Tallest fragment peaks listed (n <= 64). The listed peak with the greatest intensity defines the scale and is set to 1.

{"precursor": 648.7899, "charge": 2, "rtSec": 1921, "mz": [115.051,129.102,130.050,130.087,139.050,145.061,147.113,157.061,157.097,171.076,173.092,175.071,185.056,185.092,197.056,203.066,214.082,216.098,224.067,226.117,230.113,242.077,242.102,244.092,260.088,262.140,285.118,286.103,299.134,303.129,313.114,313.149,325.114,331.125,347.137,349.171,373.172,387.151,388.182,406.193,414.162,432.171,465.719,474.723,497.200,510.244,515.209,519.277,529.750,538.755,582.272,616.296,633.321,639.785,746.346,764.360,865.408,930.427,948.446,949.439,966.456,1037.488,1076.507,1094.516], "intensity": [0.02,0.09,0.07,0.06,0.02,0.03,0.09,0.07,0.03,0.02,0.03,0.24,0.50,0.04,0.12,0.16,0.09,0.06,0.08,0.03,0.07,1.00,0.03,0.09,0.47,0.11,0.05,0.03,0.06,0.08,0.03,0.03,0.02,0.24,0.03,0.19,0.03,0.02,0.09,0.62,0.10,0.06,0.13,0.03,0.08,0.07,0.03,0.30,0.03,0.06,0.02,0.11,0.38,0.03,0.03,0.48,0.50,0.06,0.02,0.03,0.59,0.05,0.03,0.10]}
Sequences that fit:
#1 DSGATTMNIGSDK - secure, 99%
Theoretical neutral mass: 1295.5663 Da; Error: -0.8 ppm; Neutral mass: 1295.565 Da
Ion assignments: 147.113 [y1]; 262.140 [y2]; 349.171 [y3]; 406.193 [y4]; 519.277 [y5]; 633.321 [y6]; 764.360 [y7]; 865.408 [y8]; 966.456 [y9]; 1037.488 [y10]; 1094.516 [y11]; 203.066 [b2]; 260.088 [b3]; 331.125 [b4]; 432.171 [b5]; 129.102 [y1-H2O]; 130.087 [y1-NH3]; 388.182 [y4-H2O]; 616.296 [y6-NH3]; 746.346 [y7-H2O]; 948.446 [y9-H2O]; 474.723 [y9-H2O++]; 510.244 [y10-H2O++]; 1076.507 [y11-H2O]; 538.755 [y11-H2O++]; 582.272 [y12-H2O++]; 185.056 [b2-H2O]; 242.077 [b3-H2O]; 313.114 [b4-H2O]; 414.162 [b5-H2O]; 515.209 [b6-H2O]; 175.071 [a2]; 303.129 [a4]; 639.785 [prec-H2O++]; 145.061 [int SG]; 173.092 [int AT]; 216.098 [int SGA]; 230.113 [int GAT]; 347.137 [int TMN]; 373.172 [int IGSD]

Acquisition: Sample organism: Homo sapiens. Method used for fragmentation: HCD.